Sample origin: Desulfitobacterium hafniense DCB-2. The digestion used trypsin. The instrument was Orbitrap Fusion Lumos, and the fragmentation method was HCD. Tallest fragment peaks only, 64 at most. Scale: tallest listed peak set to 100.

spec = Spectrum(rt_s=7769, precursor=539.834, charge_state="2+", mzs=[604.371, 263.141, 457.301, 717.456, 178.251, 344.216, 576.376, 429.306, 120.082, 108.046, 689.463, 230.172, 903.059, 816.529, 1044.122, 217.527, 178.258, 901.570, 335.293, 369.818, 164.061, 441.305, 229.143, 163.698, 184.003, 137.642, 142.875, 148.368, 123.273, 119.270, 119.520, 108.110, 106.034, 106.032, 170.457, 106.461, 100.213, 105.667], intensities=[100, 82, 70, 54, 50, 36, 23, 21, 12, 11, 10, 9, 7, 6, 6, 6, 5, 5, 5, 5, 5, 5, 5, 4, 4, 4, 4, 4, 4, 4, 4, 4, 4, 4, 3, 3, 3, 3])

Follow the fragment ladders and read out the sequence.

With a charge of 2+, the precursor at m/z 539.834 amounts to 1077.653 Da as a neutral molecule.

b series read N-terminus first; origin at a proton (1.007):
b1 344.216: +343.209 = N with the terminal +229.16
b2 457.301: +113.085 = L/I
b3 604.371: +147.070 = F
b4 717.456: +113.085 = L/I
b5 816.529: +99.073 = V
From: last b ion; to: whole peptide (MH+ - H2O); difference: 244.12 = a gap (could be F + P, or L/I + M, in either order)

The steps fix [+229.1629]-NLFLV[gap 244.12], where a mass stands for residues that they leave open. Leu and Ile weigh the same, so both are written L.

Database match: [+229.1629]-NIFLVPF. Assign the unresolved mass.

244.12 Da is PF, whose residues add up to 244.121.
The peptide's calculated mass is 1077.643 Da.

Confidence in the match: fairly confident
Fragment ions: b3 at 604.371, y2 at 263.141, b2 at 457.301, b4 at 717.456, b1 at 344.216, a3 at 576.376, a2 at 429.306, imm(F) at 120.082, a4 at 689.463, intact tag at 230.172, b5 at 816.529